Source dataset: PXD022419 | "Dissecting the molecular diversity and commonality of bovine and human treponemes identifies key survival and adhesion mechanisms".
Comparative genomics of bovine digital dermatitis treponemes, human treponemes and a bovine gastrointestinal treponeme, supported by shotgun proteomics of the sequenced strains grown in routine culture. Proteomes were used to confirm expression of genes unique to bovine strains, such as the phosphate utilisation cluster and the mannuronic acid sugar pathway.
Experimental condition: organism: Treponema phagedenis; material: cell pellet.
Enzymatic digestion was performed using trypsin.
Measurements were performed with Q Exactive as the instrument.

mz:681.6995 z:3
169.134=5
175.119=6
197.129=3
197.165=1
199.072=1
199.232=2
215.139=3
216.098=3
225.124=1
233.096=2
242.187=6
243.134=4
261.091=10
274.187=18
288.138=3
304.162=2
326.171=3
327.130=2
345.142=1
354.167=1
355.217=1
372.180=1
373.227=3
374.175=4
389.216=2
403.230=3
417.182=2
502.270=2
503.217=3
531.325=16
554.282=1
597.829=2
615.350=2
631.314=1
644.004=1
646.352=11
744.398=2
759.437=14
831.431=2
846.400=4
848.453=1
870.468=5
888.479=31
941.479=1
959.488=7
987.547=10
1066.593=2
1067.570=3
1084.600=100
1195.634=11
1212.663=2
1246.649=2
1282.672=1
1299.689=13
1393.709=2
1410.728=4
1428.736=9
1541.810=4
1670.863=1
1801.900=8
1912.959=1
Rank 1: LKMEIESQPVELDKVER
Confidence: very strong, 99%
Other possibilities: none
Elemental formula: C88H151N23O30S | Precursor error: +2.4 ppm | Order not fixed by the main ion series: none
Annotation:
| m/z | ion |
|---|---|
| 175.119 | y1 |
| 304.162 | y2 |
| 403.230 | y3 |
| 531.325 | y4 |
| 646.352 | y5 |
| 759.437 | y6 |
| 888.479 | y7 |
| 987.547 | y8 |
| 1084.600 | y9 |
| 1212.663 | y10 |
| 1299.689 | y11 |
| 1428.736 | y12 |
| 1541.810 | y13 |
| 1670.863 | y14 |
| 1801.900 | y15 |
| 644.004 | y16³⁺ |
| 242.187 | b2 |
| 373.227 | b3 |
| 502.270 | b4 |
| 615.350 | b5 |
| 744.398 | b6 |
| 831.431 | b7 |
| 959.488 | b8 |
| 870.468 | b15²⁺ |
| 1066.593 | y9-H2O |
| 1067.570 | y9-NH3 |
| 1195.634 | y10-NH3 |
| 597.829 | y10-H2O²⁺ |
| 1282.672 | y11-NH3 |
| 1410.728 | y12-H2O |
| 1912.959 | y16-NH3 |
| 355.217 | b3-H2O |
| 941.479 | b8-H2O |
| 169.134 | int(PV-CO) |
| 197.129 | int(PV) |
| 215.139 | int(EI-CO) |
| 216.098 | int(SQ) |
| 225.124 | int(EI-H2O) |
| 233.096 | int(ME-CO) |
| 243.134 | int(EI) |
| 261.091 | int(ME) |
| 326.171 | int(PVE) |
| 327.130 | int(ESQ-H2O) |
| 345.142 | int(ESQ) |
| 374.175 | int(MEI) |
| 503.217 | int(MEIE) |
| 554.282 | int(PVELD) |